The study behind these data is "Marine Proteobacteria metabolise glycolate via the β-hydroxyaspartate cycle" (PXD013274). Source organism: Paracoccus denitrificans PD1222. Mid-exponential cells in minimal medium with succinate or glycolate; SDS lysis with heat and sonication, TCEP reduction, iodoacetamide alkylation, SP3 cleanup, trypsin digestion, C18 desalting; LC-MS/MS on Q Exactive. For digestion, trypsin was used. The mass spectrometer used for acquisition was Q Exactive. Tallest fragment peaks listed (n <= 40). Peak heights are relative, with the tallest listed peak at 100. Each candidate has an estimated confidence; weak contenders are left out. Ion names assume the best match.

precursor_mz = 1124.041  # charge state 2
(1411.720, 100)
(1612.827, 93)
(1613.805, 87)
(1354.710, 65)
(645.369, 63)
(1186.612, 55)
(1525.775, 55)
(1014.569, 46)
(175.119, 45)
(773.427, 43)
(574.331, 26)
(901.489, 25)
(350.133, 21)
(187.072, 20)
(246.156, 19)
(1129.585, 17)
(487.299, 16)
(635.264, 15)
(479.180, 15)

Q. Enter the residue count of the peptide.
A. Number of residues: 22.

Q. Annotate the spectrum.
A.
175.119	y1
246.156	y2
487.299	y4
574.331	y5
645.369	y6
773.427	y7
901.489	y8
1014.569	y9
1129.585	y10
1186.612	y11
1354.710	y13
1411.720	y14
1525.775	y15
350.133	b3
479.180	b4
635.264	b6
187.072	internal GE

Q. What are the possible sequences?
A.
- YGEEGVSNGPAGDIQQASQLAR	0.99

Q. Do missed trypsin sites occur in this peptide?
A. None present.

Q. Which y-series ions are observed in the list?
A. y1, y2, y4, y5, y6, y7, y8, y9, y10, y11, y13, y14 and y15.